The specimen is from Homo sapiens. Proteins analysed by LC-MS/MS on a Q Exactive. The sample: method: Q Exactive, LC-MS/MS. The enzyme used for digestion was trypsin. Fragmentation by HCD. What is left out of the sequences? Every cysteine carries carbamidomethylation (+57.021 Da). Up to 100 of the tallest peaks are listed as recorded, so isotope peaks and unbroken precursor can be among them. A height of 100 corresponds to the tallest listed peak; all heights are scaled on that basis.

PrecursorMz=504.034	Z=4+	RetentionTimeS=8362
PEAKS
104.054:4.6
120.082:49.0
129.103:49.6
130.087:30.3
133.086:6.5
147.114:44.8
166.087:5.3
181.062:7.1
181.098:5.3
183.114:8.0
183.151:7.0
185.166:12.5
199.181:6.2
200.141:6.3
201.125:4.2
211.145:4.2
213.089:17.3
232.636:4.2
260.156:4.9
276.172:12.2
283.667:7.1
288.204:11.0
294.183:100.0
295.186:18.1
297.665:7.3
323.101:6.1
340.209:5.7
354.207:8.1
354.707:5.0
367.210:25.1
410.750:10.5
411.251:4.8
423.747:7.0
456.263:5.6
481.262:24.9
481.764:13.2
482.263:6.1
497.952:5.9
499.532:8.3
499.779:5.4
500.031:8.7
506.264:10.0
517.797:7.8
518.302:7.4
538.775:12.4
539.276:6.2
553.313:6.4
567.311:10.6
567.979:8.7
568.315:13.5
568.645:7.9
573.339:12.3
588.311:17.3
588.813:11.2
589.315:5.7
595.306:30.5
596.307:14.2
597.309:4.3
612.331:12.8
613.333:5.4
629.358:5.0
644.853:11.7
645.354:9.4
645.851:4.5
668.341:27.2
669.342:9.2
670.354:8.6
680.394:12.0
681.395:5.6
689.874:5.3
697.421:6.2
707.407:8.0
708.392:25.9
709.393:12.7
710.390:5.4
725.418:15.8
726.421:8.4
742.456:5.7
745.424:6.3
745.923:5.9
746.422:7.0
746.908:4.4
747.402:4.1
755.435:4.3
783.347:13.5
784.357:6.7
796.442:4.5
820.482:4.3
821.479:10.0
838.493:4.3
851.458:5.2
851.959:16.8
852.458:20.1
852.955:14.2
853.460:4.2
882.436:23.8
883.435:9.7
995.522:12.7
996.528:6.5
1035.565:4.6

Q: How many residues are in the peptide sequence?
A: Number of residues: 17.

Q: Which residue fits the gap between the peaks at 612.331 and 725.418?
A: Observed difference: 113.087. Matching residue: leucine or isoleucine (L/I). Residue mass: 113.084.

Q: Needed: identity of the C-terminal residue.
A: The residue is lysine (K).

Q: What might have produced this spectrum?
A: QVRPMLLVDDRALPDFK
Conf.: 99%
Other possibilities: n/a

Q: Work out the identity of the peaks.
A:
m/z 104.054: immonium M
m/z 120.082: immonium F
m/z 129.103: y1-18
m/z 130.087: y1-17
m/z 147.114: y1
m/z 183.151: internal LP-28
m/z 200.141: a2
m/z 211.145: internal LP
m/z 213.089: internal PD
m/z 232.636: b4-17^2
m/z 276.172: y2-18
m/z 294.183: y2
m/z 295.186: y2+i
m/z 297.665: b5-18^2
m/z 354.207: b6-18^2
m/z 354.707: b6-18^2+i
m/z 367.210: b3-17
m/z 410.750: b7-18^2
m/z 411.251: b7-18^2+i
m/z 423.747: y7^2
m/z 456.263: internal DRAL
m/z 481.262: y8^2
m/z 481.764: y8^2+i
m/z 482.263: y8^2+2i
m/z 499.532: prec-18^4
m/z 499.779: prec-17^4
m/z 500.031: prec-17^4+i
m/z 506.264: y4
m/z 517.797: b9-18^2
m/z 518.302: b9-18^2+i
m/z 538.775: y9^2
m/z 539.276: y9^2+i
m/z 588.311: y10^2
m/z 588.813: y10^2+i
m/z 589.315: y10^2+2i
m/z 595.306: b5-17
m/z 596.307: b5-17+i
m/z 597.309: b5-17+2i
m/z 612.331: b5
m/z 613.333: b5+i
m/z 644.853: y11^2
m/z 645.354: y11^2+i
m/z 645.851: y11^2+2i
m/z 697.421: a6
m/z 707.407: b6-18
m/z 708.392: b6-17
m/z 709.393: b6-17+i
m/z 710.390: b6-17+2i
m/z 725.418: b6
m/z 726.421: b6+i
m/z 745.424: b13-18^2
m/z 745.923: b13-18^2+i
m/z 746.422: b13-18^2+2i
m/z 821.479: b7-17
m/z 851.458: b15-18^2
m/z 851.959: b15-17^2
m/z 852.458: b15-17^2+i
m/z 852.955: b15-17^2+2i
m/z 853.460: b15-17^2+3i
m/z 1035.565: b9-17